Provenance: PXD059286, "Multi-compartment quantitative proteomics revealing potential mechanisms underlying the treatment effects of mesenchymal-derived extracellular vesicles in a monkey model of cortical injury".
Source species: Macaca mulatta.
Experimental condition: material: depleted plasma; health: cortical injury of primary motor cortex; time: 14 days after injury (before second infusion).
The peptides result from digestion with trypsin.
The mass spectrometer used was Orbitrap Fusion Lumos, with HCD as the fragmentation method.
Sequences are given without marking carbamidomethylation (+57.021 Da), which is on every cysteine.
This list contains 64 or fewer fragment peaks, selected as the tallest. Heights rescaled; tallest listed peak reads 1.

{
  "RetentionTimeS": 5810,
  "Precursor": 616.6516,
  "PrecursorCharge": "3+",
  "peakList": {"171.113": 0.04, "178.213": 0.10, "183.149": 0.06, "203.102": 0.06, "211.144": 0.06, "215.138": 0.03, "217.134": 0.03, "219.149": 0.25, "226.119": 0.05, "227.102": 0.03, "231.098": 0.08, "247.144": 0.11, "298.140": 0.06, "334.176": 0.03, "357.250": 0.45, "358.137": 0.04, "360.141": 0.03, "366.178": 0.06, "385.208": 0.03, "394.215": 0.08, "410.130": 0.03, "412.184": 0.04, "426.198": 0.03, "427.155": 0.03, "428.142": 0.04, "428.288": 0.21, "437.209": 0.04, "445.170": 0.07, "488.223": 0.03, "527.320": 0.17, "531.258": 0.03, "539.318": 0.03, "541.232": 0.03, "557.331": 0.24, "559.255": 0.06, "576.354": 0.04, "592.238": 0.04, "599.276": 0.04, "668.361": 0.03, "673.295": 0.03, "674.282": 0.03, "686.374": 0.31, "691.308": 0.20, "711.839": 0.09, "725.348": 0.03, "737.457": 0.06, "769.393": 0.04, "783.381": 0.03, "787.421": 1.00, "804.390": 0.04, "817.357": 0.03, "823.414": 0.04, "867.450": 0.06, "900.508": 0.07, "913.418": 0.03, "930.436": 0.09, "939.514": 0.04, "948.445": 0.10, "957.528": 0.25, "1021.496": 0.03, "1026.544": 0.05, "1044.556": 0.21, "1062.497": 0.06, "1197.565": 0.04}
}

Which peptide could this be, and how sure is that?
VFSNGADLSGITEEAPLK, 99%

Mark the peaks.
357.250 -> y3; 428.288 -> y4; 557.331 -> y5; 686.374 -> y6; 787.421 -> y7; 394.215 -> y7^2; 900.508 -> y8; 957.528 -> y9; 1044.556 -> y10; 247.144 -> b2; 334.176 -> b3; 691.308 -> b7; 804.390 -> b8; 948.445 -> b10; 539.318 -> y5-H2O; 668.361 -> y6-H2O; 385.208 -> y7-H2O^2; 939.514 -> y9-H2O; 1026.544 -> y10-H2O; 559.255 -> b6-NH3; 673.295 -> b7-H2O; 674.282 -> b7-NH3; 930.436 -> b10-H2O; 219.149 -> a2; 171.113 -> GI internal; 183.149 -> PL-CO internal; 203.102 -> TE-CO internal; 211.144 -> PL internal; 215.138 -> IT internal; 231.098 -> TE internal; 298.140 -> EAP internal; 358.137 -> NGAD internal; 360.141 -> TEE internal

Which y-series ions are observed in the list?
y3, y4, y5, y6, y7, y8, y9 and y10.

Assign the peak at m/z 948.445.
It is b10 at m/z 948.445: the first 10 residues (VFSNGADLSG), charge 1+.

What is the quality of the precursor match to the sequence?
Computed m/z 616.6510, giving +0.9 ppm error.